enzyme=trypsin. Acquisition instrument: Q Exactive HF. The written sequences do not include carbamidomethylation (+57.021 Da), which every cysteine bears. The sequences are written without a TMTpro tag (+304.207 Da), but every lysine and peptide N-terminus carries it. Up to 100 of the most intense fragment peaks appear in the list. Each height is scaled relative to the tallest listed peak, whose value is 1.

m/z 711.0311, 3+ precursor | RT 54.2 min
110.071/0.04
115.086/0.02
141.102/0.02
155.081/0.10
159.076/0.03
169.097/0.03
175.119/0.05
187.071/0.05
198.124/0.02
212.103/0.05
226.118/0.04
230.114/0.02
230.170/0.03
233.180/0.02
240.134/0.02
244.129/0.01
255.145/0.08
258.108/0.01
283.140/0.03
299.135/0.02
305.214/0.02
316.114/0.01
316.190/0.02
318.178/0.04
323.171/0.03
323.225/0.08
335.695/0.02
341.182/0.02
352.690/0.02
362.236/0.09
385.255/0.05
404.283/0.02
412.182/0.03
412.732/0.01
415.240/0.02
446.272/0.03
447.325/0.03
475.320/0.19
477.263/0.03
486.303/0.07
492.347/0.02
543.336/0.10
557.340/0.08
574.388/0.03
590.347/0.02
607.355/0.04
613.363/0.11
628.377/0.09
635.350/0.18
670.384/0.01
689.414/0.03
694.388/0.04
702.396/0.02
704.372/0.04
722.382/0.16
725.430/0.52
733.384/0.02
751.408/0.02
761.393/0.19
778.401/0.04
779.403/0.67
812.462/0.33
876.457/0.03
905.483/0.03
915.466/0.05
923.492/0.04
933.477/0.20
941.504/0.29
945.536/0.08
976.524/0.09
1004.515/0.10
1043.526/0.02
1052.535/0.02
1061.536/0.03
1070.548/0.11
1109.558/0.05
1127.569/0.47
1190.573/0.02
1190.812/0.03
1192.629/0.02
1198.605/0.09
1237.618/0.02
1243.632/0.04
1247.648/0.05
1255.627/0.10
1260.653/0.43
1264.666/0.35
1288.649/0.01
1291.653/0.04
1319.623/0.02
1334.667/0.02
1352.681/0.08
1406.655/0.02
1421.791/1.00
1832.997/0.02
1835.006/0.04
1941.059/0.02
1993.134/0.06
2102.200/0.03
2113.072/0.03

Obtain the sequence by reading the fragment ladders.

Precursor m/z = 711.0311, charge = 3+, neutral mass = 2130.071 Da.

y series, C-terminal end first, starting from the mass of water plus a proton (19.018):
y1 175.119: +156.101 = R
y3 385.255: +210.136 = a gap that fits L/I + P (order open)
y4 486.303: +101.048 = T
y5 557.340: +71.037 = A
y6 628.377: +71.037 = A
y7 725.430: +97.053 = P
y8 812.462: +87.032 = S
y9 941.504: +129.042 = E
y10 1070.548: +129.044 = E
y11 1127.569: +57.021 = G
y12 1198.605: +71.036 = A
y13 1255.627: +57.022 = G
y14 1352.681: +97.054 = P
Final y -> MH+: 778.40 = a gap, not read here

b ladder, starting at 1.007 for a proton, read from the N-terminus:
b1 362.236: +361.229 = G with the terminal +304.21
b2 475.320: +113.084 = L/I
b3 635.350: +160.030 = C(+57.02)
b4 722.382: +87.032 = S
b5 779.403: +57.021 = G
b6 876.457: +97.054 = P
b7 933.477: +57.020 = G
b8 1004.515: +71.038 = A
b9 1061.536: +57.021 = G
b10 1190.573: +129.037 = E
b11 1319.623: +129.050 = E
b12 1406.655: +87.032 = S

From these steps alone: GLCSGPGAGEESPAAT[gap 210.136]R. Each L may be isoleucine.

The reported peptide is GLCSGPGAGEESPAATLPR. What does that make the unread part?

The gap of 210.136 is LP, calculated 210.137.
Whole peptide: calculated 2130.070 Da, measured 2130.071.

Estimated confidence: 99%
Ion assignments: {"141.102": "internal PA-CO", "155.081": "internal GP", "159.076": "internal GE-CO", "169.097": "internal PA", "175.119": "y1", "187.071": "internal GE", "212.103": "internal GPG", "226.118": "internal PGA", "240.134": "internal PAA", "244.129": "internal AAT", "255.145": "y2-NH3", "258.108": "internal AGE", "283.140": "internal GPGA", "299.135": "internal SGPG", "305.214": "whole tag", "316.114": "internal GEE", "341.182": "internal PAAT", "362.236": "b1", "385.255": "y3", "412.182": "internal PGAGE", "447.325": "a2", "475.320": "b2", "486.303": "y4", "557.340": "y5", "607.355": "a3", "628.377": "y6", "635.350": "b3", "694.388": "a4", "704.372": "b4-H2O", "722.382": "b4", "725.430": "y7", "751.408": "a5", "761.393": "b5-H2O", "779.403": "b5", "812.462": "y8", "876.457": "b6", "905.483": "a7", "915.466": "b7-H2O", "923.492": "y9-H2O", "933.477": "b7", "941.504": "y9", "976.524": "a8", "1004.515": "b8", "1043.526": "b9-H2O", "1052.535": "y10-H2O", "1061.536": "b9", "1070.548": "y10", "1109.558": "y11-H2O", "1127.569": "y11", "1190.573": "b10", "1198.605": "y12", "1237.618": "y13-H2O", "1255.627": "y13", "1319.623": "b11", "1334.667": "y14-H2O", "1352.681": "y14", "1406.655": "b12"}